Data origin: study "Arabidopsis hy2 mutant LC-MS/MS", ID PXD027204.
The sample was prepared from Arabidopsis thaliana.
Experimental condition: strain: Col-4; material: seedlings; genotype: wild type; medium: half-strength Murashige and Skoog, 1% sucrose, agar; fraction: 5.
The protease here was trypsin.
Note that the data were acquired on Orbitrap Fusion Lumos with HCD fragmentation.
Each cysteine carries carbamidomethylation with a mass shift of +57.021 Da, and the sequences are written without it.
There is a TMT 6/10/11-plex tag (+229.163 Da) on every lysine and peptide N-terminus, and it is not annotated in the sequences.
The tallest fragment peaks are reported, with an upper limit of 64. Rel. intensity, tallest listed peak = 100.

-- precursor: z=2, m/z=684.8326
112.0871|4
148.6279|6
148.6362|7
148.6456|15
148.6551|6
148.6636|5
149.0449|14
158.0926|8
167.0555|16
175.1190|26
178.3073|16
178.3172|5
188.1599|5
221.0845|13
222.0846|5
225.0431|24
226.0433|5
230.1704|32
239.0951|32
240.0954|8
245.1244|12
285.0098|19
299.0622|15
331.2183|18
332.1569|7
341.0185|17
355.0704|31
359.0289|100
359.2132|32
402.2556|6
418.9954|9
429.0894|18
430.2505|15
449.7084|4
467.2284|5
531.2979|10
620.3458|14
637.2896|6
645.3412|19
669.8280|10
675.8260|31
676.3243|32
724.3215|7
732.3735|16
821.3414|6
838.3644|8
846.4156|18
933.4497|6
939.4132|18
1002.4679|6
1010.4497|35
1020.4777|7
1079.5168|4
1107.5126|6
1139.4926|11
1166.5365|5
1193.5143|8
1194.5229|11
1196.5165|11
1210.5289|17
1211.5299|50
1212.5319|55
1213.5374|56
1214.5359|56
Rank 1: EATNSNSSSSR [99%]
Error: +1.9 ppm; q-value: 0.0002; Protein: VQ motif-containing protein 22 (VQ22, Q9LIE6); Position in protein: 180-190; Organism: Arabidopsis thaliana; Observed mass: 1367.651 Da; Order not fixed by the main ion series: none
Fragment assignments:
y1: 175.1190
y6: 637.2896
y7: 724.3215
y8: 838.3644
y9: 939.4132
y10: 1010.4497
b1: 359.2132
b2: 430.2505
b3: 531.2979
b4: 645.3412
b5: 732.3735
b6: 846.4156
b7: 933.4497
b8: 1020.4777
b9: 1107.5126
y1-NH3: 158.0926
y2-NH3: 245.1244
y3-NH3: 332.1569
y8-NH3: 821.3414
b8-H2O: 1002.4679
a1: 331.2183
a2: 402.2556
a9: 1079.5168
prec-H2O(2+): 675.8260
prec-NH3(2+): 676.3243
imm R-NH3: 112.0871
tag ion: 230.1704